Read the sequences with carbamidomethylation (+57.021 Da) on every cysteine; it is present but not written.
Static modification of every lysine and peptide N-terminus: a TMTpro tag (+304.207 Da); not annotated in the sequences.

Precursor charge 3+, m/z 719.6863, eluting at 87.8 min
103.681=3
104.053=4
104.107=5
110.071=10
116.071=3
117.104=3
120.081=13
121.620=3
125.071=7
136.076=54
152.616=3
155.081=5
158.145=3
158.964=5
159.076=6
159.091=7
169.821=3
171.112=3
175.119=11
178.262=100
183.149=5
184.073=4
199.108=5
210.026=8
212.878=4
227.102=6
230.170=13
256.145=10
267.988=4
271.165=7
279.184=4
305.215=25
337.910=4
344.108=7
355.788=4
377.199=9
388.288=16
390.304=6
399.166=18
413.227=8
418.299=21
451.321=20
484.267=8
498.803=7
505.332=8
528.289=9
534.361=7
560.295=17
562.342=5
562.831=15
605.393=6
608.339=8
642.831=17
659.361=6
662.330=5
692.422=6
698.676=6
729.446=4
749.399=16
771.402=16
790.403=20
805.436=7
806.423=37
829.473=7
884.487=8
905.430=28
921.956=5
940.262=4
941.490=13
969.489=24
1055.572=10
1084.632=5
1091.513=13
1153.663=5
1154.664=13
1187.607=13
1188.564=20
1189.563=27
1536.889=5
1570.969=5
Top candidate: ISEDGYPWDMVFHTR
Confidence in the match: firm
Modified residues: only the fixed ones
Elemental formula: C92[13C]7H142N22[15N]2O28S
Explained intensity: 46%
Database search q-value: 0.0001
Order not fixed by the main ion series: E3-D4, H13-T14
Labelled peaks: 175.12 y1, 413.23 y3, 560.30 y4, 659.36 y5, 790.40 y6, 905.43 y7, 1091.51 y8, 1188.56 y9, 418.30 b1, 505.33 b2, 749.40 b4, 806.42 b5, 969.49 b6, 390.30 a1, 941.49 a6, 399.17 PWD internal, 104.05 M immonium, 110.07 H immonium, 120.08 F immonium, 136.08 Y immonium, 159.09 W immonium, 305.22 cleaved tag, 1189.56 y9 iso1

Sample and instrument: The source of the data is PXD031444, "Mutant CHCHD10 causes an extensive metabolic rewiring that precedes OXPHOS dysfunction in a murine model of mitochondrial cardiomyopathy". Sample source (organism): Mus musculus. Conditions of this sample: material: heart. Peptides were produced with trypsin as the protease. The fragmentation method was HCD, and the measurements were made on Orbitrap Fusion Lumos.